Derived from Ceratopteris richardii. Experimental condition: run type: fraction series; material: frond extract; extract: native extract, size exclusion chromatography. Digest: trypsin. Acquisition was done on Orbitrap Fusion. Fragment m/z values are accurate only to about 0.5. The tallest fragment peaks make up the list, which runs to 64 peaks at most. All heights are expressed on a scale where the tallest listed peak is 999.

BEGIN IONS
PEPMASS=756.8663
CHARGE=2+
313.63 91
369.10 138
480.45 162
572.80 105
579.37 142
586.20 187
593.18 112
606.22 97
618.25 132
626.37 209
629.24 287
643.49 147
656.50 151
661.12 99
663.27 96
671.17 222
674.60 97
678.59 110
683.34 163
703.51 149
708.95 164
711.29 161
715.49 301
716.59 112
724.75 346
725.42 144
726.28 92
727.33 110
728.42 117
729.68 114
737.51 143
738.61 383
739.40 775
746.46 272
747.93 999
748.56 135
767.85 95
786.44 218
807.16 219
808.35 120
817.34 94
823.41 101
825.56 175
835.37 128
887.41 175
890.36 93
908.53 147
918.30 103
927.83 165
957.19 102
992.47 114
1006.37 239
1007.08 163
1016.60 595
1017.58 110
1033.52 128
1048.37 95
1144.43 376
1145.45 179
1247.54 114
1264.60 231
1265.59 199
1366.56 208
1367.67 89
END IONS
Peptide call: ALAIQETAEYM[Oxidation]EK - 99%
Modified residues: oxidation on M11 | Molecular formula: C65H105N15O24S | Mass error: +0.2 ppm | Matched intensity: 35% | Cleavages seen: 7 of 12 | Protein: Histidine decarboxylase (KP509_17G003300, A0A8T2SSD4) | Protein's organism: Ceratopteris richardii | Neutral mass: 1511.718 Da | Order taken from the database: A1-I4, Y10-E12
Fragment ions: 369.10 b4 | 480.45 b5-NH3 | 572.80 y9^2 | 586.20 y4 | 626.37 b6 | 715.49 y5 | 716.59 y5+i | 727.33 b7 | 747.93 precursor-H2O^2 | 786.44 y6 | 887.41 y7 | 1016.60 y8 | 1017.58 y8+i | 1144.43 y9 | 1145.45 y9+i | 1366.56 b12 | 1367.67 b12+i